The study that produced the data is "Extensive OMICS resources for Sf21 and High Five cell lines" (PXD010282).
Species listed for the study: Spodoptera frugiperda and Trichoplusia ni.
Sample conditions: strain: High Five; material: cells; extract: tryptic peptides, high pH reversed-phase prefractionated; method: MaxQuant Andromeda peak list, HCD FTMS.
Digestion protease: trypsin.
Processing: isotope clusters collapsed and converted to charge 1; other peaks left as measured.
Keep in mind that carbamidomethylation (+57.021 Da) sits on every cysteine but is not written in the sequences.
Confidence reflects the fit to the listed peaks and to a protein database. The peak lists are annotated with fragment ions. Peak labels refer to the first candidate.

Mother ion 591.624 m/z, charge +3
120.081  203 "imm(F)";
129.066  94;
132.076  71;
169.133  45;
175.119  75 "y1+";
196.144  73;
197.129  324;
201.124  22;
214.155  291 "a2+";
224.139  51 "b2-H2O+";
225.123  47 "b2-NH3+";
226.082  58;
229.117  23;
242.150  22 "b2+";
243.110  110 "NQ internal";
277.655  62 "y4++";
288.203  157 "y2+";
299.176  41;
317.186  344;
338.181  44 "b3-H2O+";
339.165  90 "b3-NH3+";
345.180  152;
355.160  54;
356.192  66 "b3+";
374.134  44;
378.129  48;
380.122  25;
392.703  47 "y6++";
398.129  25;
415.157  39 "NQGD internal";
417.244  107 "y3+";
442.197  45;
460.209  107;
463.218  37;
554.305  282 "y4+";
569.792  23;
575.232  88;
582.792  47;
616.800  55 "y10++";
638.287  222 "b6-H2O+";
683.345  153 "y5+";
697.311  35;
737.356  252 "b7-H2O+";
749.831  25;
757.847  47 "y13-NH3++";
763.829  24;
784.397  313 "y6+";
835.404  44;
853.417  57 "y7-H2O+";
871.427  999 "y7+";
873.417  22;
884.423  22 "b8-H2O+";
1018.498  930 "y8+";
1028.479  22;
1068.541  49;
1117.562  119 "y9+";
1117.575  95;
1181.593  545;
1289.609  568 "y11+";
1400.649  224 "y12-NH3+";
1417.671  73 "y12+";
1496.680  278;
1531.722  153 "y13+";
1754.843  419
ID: QINQGDVFSTEHELR
Assignment confidence: 0.99
Calculated mass: 1771.8489 Da
Explained intensity: 64%
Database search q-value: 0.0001
Neutral mass: 1771.850 Da